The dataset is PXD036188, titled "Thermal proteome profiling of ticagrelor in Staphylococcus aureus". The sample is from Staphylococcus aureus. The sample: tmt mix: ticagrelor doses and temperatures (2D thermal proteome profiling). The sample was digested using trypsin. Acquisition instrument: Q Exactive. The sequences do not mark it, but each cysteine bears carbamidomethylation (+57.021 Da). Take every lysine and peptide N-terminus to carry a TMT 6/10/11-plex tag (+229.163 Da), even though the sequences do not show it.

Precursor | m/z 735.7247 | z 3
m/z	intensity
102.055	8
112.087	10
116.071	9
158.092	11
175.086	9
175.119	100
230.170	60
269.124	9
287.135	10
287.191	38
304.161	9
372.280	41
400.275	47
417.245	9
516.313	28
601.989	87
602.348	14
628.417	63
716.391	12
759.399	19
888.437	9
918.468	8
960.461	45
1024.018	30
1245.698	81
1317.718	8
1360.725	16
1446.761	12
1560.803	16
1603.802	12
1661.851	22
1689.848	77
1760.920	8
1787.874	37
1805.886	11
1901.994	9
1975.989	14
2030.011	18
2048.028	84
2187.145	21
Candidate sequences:
- GLW[+15.9949]NEDKENEVIER: 0.90
PTMs: oxidation on W3; Molecular formula: C90[13C]8H155N23[15N]2O32; Monoisotopic mass: 2204.1479 Da; Backbone bonds with an ion: 13 of 13; Species: Staphylococcus aureus; Order not shown by the fragments: none
Peak annotations: 102.055 [imm. E], 112.087 [imm. R-17], 158.092 [y1-17], 175.119 [y1], 230.170 [intact tag], 287.135 [y2-17], 287.191 [b1], 304.161 [y2], 372.280 [a2], 400.275 [b2], 417.245 [y3], 516.313 [y4], 602.348 [b3], 716.391 [b4], 759.399 [y6], 888.437 [y7], 960.461 [b6], 1245.698 [y8], 1317.718 [b7], 1360.725 [y9], 1446.761 [b8], 1560.803 [b9], 1603.802 [y11], 1661.851 [a10], 1689.848 [b10], 1787.874 [y12-18], 1805.886 [y12], 1901.994 [b12]